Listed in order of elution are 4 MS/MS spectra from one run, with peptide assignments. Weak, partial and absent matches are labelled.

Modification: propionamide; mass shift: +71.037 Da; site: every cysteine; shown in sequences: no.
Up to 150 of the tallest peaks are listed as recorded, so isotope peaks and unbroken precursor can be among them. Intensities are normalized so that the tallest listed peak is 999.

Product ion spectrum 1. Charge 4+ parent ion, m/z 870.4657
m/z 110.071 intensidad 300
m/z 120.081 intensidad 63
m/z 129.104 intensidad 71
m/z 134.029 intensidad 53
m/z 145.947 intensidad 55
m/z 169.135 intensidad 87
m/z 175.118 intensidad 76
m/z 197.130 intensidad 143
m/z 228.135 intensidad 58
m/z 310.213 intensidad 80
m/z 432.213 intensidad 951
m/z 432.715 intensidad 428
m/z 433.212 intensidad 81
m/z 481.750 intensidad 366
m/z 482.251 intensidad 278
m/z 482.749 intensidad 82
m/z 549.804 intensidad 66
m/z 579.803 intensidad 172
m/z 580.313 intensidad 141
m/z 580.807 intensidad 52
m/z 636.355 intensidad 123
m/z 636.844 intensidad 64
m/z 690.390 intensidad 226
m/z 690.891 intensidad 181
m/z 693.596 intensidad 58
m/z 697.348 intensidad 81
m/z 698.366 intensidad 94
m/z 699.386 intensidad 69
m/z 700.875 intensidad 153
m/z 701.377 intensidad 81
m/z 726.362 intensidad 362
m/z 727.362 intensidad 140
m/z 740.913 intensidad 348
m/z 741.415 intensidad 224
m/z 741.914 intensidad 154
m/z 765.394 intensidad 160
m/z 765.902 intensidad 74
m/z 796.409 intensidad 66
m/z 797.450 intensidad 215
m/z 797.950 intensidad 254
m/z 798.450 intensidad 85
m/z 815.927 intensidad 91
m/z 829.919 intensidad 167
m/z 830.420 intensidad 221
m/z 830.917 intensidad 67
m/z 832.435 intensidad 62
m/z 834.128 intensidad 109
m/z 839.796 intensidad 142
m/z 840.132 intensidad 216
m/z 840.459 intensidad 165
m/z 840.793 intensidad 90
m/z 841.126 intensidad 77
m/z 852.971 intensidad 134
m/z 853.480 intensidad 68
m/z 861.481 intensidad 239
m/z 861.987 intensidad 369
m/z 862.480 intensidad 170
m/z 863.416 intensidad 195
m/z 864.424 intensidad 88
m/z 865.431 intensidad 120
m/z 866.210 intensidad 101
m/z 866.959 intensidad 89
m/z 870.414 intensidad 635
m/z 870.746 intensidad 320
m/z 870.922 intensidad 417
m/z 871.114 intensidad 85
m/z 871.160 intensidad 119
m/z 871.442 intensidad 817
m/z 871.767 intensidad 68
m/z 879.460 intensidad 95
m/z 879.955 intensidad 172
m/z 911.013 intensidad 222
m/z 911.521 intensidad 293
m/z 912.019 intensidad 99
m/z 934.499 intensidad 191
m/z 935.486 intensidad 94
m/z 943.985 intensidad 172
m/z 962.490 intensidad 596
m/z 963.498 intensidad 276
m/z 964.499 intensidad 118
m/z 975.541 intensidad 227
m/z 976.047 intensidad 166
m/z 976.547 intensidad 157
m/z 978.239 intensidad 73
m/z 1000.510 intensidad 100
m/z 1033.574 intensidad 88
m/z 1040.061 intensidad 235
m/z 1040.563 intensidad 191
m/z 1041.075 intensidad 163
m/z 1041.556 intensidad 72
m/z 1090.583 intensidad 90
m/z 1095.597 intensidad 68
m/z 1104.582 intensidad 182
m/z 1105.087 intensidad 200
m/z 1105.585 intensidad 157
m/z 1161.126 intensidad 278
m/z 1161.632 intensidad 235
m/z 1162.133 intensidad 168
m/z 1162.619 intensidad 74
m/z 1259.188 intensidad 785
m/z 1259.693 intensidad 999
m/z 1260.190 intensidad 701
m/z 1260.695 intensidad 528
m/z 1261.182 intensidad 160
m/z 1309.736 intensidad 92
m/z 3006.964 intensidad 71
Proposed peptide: RYGYSVHVPVLEEEVQLTPALPVGEEELR(+14.02)R
ID confidence: very low, 10%
Close rivals: RYGYSVHVPVLEEEVQLTPALPVGEE(+14.02)ELRR (very low, 10%); RYGYSVHVPVLEEEVQLTPALPVGEEE(+14.02)LRR (very low, 10%)
The site of the modification is ambiguous.
Fragment annotation (top candidate): [(110.071, "Imm-H"), (169.135, "internal-VP-CO"), (175.118, "y1"), (197.130, "internal-VP"), (228.135, "internal-VQ"), (310.213, "internal-PVL"), (432.213, "b7²⁺"), (432.715, "b7²⁺ isotope"), (481.750, "b8²⁺"), (482.251, "b8²⁺ isotope"), (482.749, "b8²⁺ 2nd isotope"), (549.804, "y9²⁺"), (579.803, "b10²⁺"), (636.355, "b11²⁺"), (690.390, "y12²⁺"), (690.891, "y12²⁺ isotope"), (697.348, "internal-PVLEEE"), (698.366, "a6"), (699.386, "y5-NH3"), (700.875, "b12²⁺"), (701.377, "b12²⁺ isotope"), (726.362, "b6"), (727.362, "b6 isotope"), (740.913, "y13²⁺"), (741.415, "y13²⁺ isotope"), (741.914, "y13²⁺ 2nd isotope"), (765.394, "b13²⁺"), (765.902, "b13²⁺ isotope"), (797.450, "y14²⁺"), (797.950, "y14²⁺ isotope"), (798.450, "y14²⁺ 2nd isotope"), (829.919, "b14²⁺"), (830.420, "b14²⁺ isotope"), (830.917, "b14²⁺ 2nd isotope"), (839.796, "y22³⁺"), (840.132, "y22³⁺ isotope"), (840.459, "y22³⁺ 2nd isotope"), (840.793, "y22³⁺ 3rd isotope"), (852.971, "y15-NH3²⁺"), (853.480, "y15-NH3²⁺ isotope"), (861.481, "y15²⁺"), (861.987, "y15²⁺ isotope"), (863.416, "b7"), (864.424, "b7 isotope"), (866.210, "precursor-NH3⁴⁺"), (879.460, "b15²⁺"), (879.955, "b15²⁺ isotope"), (911.013, "y16²⁺"), (911.521, "y16²⁺ isotope"), (912.019, "y16²⁺ 2nd isotope"), (934.499, "a8"), (962.490, "b8"), (963.498, "b8 isotope"), (964.499, "b8 2nd isotope"), (975.541, "y17²⁺"), (976.047, "y17²⁺ isotope"), (976.547, "y17²⁺ 2nd isotope"), (1040.061, "y18²⁺"), (1040.563, "y18²⁺ isotope"), (1095.597, "y19-H2O²⁺"), (1104.582, "y19²⁺"), (1105.087, "y19²⁺ isotope"), (1105.585, "y19²⁺ 2nd isotope"), (1161.126, "y20²⁺"), (1161.632, "y20²⁺ isotope"), (1162.133, "y20²⁺ 2nd isotope"), (1259.188, "y22²⁺"), (1259.693, "y22²⁺ isotope"), (1260.190, "y22²⁺ 2nd isotope"), (1260.695, "y22²⁺ 3rd isotope")]

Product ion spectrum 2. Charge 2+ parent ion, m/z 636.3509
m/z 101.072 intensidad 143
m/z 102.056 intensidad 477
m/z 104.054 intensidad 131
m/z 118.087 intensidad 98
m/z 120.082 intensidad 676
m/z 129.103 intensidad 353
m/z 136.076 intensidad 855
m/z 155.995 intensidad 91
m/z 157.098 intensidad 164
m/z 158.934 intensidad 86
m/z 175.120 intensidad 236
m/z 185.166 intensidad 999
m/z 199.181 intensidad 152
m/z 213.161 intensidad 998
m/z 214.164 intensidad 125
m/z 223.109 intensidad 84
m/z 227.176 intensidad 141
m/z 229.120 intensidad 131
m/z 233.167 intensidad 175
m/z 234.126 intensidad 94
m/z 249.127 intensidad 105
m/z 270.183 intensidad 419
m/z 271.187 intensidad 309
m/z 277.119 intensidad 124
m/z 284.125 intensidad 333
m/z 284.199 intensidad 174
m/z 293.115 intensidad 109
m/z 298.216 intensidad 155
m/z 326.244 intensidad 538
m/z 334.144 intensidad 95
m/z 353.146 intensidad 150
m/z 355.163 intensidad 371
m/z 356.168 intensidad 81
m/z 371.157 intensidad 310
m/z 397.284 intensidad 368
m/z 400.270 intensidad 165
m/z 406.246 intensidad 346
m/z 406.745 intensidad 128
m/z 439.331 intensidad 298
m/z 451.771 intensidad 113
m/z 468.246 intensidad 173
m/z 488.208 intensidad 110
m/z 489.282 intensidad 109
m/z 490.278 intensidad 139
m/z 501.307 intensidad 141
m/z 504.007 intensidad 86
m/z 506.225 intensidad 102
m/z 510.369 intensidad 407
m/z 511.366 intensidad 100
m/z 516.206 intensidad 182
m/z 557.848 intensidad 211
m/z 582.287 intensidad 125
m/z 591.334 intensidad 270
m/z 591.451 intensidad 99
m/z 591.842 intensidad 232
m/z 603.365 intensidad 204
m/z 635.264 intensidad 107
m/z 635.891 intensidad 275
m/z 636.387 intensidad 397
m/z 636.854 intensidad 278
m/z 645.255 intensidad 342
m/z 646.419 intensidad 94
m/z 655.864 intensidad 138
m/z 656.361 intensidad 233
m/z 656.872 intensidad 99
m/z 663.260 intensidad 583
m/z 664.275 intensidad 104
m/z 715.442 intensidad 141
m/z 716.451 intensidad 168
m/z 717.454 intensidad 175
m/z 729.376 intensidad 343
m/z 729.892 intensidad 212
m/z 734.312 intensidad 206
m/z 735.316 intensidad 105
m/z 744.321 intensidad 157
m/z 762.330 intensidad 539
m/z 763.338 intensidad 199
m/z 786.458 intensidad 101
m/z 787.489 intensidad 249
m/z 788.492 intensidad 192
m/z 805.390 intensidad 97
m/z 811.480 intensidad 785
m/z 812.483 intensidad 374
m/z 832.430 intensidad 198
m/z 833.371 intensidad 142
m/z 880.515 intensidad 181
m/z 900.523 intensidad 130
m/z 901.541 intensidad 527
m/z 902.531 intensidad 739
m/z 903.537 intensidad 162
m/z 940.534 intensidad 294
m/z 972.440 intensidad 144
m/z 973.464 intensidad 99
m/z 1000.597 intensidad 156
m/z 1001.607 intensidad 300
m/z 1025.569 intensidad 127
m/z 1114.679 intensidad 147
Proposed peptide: VIILAPGESYE(-18.01)V
ID confidence: moderate, 65%
Close rivals: VIILAPGES(-18.01)YEV (very low, 10%); VIILAPGE(-18.01)SYEV (very low, 10%)
The site of the modification is ambiguous.
Fragment annotation (top candidate): [(102.056, "Imm-E"), (118.087, "y1"), (136.076, "Imm-Y"), (185.166, "a2"), (213.161, "b2"), (214.164, "b2 isotope"), (229.120, "y2"), (284.125, "internal-PGE"), (298.216, "internal-ILA"), (326.244, "b3"), (355.163, "internal-APGE"), (356.168, "internal-APGE isotope"), (371.157, "internal-PGES"), (439.331, "b4"), (510.369, "b5"), (645.255, "internal-PGESYE(-18.01)"), (646.419, "b7-H2O"), (744.321, "y7-H2O"), (762.330, "y7"), (763.338, "y7 isotope"), (833.371, "y8"), (880.515, "b9"), (1025.569, "b10-H2O")]

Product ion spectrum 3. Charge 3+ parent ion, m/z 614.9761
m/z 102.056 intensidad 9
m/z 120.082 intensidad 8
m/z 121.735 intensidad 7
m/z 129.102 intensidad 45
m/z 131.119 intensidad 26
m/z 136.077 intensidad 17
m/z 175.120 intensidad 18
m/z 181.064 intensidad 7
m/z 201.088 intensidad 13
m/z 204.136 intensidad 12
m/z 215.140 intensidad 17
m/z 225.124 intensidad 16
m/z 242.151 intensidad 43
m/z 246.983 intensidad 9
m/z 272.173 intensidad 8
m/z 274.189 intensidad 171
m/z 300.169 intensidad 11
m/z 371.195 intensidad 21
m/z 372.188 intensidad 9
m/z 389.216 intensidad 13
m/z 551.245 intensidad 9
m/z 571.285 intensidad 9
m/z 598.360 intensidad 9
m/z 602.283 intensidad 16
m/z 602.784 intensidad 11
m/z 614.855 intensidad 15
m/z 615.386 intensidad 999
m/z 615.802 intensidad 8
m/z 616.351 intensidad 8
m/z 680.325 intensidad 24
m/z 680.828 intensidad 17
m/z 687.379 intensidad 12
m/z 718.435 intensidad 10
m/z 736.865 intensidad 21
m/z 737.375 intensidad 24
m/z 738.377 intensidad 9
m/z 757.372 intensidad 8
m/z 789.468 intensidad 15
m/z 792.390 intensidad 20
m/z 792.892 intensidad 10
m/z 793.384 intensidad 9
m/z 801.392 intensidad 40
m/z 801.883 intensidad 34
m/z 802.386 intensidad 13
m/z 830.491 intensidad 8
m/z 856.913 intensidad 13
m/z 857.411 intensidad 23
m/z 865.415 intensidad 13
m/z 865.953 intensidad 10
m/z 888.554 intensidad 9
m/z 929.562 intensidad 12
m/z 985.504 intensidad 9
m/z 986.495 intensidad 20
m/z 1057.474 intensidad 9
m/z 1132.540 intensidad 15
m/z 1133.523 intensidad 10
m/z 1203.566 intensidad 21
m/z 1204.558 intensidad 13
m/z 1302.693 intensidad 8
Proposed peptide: LQELGVAGYLEQMGGAKG with a sodium ion in place of a proton (+21.982 Da); the site is not settled
ID confidence: low, 40%
Fragment annotation: [(102.056, "Imm-E"), (136.077, "Imm-Y"), (204.136, "y2"), (225.124, "b2-NH3"), (242.151, "b2"), (371.195, "b3"), (372.188, "y5-NH3"), (389.216, "y5"), (602.283, "y12²⁺"), (602.784, "y12²⁺ isotope"), (680.325, "y14²⁺"), (680.828, "y14²⁺ isotope"), (736.865, "y15²⁺"), (792.390, "y16-H2O²⁺"), (792.892, "y16-H2O²⁺ isotope"), (801.392, "y16²⁺"), (856.913, "y17-NH3²⁺"), (857.411, "y17-NH3²⁺ isotope"), (865.415, "y17²⁺"), (1057.474, "y10-H2O"), (1203.566, "y12")]

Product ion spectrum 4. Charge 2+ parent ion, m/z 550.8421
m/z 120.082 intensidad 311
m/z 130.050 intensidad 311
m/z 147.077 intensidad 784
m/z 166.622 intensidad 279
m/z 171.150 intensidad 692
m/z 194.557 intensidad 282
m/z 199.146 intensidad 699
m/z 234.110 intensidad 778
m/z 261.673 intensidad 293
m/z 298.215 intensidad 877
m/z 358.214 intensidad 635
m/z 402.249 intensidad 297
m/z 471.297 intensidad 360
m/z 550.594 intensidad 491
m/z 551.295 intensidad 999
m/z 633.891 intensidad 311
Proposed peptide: VVVVPLFLSQ
ID confidence: moderate, 75%
Fragment annotation: [(120.082, "Imm-F"), (130.050, "y1-NH3"), (147.077, "y1"), (171.150, "a2"), (199.146, "b2"), (234.110, "y2"), (298.215, "b3"), (358.214, "internal-PLF"), (471.297, "internal-PLFL")]

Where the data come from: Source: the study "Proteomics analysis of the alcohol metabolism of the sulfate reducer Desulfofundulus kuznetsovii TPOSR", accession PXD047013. Biological source: Desulfofundulus sp. TPOSR. Recorded for this sample: strain: TPOSR (DSM 110707); genome: GCF_011393055.1; material: cells; treatment: lactate (20 mM) as electron donor; time: mid-exponential phase. Enzyme used for proteolysis: trypsin. For these measurements the instrument was Orbitrap Exploris 480 and fragmentation was done by HCD.